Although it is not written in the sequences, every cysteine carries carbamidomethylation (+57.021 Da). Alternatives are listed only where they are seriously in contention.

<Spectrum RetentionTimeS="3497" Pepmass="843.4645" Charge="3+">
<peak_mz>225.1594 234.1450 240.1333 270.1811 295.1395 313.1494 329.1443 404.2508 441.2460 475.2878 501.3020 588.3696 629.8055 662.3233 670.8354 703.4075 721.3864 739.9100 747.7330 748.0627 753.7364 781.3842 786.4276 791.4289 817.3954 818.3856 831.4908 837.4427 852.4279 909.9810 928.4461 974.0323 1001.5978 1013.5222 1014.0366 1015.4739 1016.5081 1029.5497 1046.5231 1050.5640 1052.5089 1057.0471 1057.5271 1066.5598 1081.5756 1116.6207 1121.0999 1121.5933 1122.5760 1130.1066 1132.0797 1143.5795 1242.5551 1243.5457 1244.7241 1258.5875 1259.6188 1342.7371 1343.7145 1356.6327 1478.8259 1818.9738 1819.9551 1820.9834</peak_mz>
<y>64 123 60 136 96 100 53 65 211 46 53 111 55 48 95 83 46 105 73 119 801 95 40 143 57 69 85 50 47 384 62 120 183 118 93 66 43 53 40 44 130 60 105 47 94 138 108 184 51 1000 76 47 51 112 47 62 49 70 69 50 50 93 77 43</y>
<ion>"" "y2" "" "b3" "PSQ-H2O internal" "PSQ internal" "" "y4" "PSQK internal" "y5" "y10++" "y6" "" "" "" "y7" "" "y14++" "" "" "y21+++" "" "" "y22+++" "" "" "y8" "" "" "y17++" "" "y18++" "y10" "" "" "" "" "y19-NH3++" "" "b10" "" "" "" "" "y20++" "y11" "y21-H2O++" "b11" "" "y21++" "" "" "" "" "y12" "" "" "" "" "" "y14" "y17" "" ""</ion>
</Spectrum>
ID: GVIPSQKPQDAYKDGLKDLAGLSK
Assignment confidence: confident
PTMs: none
Theoretical neutral mass: 2527.3646 Da
Mass error: +2.8 ppm
Share of listed intensity explained: 65%
Source protein: Apolipophorins (100120378, A0A7M7G5E8)
Position in protein: 681-704
Protein's organism: Nasonia vitripennis
Measured neutral mass: 2527.372 Da

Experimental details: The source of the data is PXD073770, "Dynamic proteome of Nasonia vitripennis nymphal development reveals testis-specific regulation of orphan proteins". The sample is from Nasonia vitripennis. Protease for the digest: trypsin. Data were collected on Q Exactive HF.